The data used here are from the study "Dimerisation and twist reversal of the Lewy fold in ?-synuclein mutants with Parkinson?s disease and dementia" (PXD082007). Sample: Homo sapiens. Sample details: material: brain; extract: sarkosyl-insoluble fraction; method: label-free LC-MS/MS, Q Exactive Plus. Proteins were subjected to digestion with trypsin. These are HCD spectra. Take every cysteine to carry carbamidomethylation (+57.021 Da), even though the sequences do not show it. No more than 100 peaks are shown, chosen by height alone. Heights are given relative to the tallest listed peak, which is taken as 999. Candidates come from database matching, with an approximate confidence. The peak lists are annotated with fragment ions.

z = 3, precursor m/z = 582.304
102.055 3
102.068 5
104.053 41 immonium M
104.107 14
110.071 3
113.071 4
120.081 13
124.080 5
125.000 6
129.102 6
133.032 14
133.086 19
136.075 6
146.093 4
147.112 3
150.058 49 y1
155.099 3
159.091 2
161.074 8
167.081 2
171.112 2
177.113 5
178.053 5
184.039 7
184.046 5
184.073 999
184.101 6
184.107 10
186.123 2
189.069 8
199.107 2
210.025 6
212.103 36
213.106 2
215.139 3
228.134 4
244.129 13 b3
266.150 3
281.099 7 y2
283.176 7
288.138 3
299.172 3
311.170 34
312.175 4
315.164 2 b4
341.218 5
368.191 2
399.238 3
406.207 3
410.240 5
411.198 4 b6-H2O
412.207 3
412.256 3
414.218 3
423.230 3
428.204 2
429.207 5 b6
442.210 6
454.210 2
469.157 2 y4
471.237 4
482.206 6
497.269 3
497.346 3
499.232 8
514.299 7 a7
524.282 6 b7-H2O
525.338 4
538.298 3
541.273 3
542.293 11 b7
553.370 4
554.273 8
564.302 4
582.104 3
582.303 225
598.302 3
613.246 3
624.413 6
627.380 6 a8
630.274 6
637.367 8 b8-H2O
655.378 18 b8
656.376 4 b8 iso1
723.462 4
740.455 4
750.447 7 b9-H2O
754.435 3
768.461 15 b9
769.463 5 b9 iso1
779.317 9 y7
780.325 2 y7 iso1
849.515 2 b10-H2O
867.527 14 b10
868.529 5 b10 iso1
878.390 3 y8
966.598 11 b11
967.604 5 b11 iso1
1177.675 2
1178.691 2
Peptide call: SGVAGGILLVVPNVMGMM
Estimated probability: 0.90
Modified residues: none; Calculated mass: 1743.9086 Da; Matched intensity: 14%; Backbone bonds with an ion: 11 of 17; Specificity: one end was not made by the enzyme; Order not fixed by the main ion series: S1-V3, P12-V14, M15-G16